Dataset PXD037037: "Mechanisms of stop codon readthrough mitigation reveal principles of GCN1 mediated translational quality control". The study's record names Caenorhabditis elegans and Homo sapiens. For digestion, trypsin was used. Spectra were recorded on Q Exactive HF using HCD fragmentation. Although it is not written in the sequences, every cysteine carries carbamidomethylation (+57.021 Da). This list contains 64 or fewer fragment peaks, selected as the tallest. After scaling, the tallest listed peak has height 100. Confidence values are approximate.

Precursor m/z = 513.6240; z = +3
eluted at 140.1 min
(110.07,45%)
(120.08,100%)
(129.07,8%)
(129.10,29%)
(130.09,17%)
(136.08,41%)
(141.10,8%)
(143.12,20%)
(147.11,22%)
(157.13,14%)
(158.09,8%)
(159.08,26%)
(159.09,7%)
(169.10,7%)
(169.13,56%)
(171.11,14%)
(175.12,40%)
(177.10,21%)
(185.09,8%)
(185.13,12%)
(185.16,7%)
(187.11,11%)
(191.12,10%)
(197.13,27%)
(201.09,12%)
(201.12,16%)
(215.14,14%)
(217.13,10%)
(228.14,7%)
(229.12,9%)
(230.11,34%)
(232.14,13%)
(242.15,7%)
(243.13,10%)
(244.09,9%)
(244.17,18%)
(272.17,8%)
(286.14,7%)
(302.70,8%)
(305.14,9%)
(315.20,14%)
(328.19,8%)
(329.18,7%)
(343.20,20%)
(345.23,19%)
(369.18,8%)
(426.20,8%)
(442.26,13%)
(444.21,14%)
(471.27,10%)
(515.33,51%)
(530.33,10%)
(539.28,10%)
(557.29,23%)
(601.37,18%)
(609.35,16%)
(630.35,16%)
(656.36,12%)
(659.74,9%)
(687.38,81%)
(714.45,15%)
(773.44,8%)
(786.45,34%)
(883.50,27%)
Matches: {"TGAIVDVPVGDGLLGR": "99%"}
PTMs: none | Molecular formula: C67H115N19O22 | Precursor mass error: +2.4 ppm | Explained intensity: 39% | Backbone bonds with an ion: 12 of 15 | Source protein: ATP synthase subunit alpha, mitochondrial (atp-1, Q9XXK1) | Residues: 119-134 | Precursor neutral mass: 1537.850 Da | Order taken from the database: T1-G2, V5-D6, G12-L13
Fragment annotation:
687.38: y7
515.33: y5
175.12: y1
230.11: b3
786.45: y8
883.50: y9
159.08: b2
557.29: b6
343.20: b4
345.23: y3
630.35: y6
315.20: a4
442.26: y9^2+
232.14: y2
656.36: b7
539.28: b6-18
158.09: y1-17
426.20: internal PVGDG
369.18: internal PVGD
286.14: internal DGL
242.15: internal GAI